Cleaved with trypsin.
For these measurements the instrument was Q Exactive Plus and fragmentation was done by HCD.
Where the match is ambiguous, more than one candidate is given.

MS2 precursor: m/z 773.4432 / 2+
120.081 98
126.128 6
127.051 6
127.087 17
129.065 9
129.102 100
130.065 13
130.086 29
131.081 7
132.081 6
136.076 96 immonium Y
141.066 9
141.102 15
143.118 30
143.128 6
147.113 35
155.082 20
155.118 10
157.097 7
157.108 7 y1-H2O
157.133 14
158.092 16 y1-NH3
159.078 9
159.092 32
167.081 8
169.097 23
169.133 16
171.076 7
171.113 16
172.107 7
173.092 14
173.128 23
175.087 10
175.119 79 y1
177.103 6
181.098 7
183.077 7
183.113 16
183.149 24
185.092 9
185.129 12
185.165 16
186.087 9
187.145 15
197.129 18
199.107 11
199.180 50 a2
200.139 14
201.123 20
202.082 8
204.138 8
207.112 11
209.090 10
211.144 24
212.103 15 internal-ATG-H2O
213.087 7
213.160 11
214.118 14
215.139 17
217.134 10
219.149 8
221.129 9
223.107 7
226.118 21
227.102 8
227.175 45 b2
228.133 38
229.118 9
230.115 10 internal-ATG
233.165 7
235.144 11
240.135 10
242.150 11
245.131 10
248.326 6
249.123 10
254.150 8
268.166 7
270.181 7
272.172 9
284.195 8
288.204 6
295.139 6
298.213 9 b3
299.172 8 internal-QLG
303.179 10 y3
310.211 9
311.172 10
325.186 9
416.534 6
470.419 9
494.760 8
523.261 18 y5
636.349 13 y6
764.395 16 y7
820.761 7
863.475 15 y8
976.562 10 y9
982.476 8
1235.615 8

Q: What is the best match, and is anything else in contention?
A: LLATGNLVQLGYGAR
ID confidence: 99%

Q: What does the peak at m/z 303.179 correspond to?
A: m/z 303.179 is identified as y3, representing the last 3 residues (GAR), charge 1+.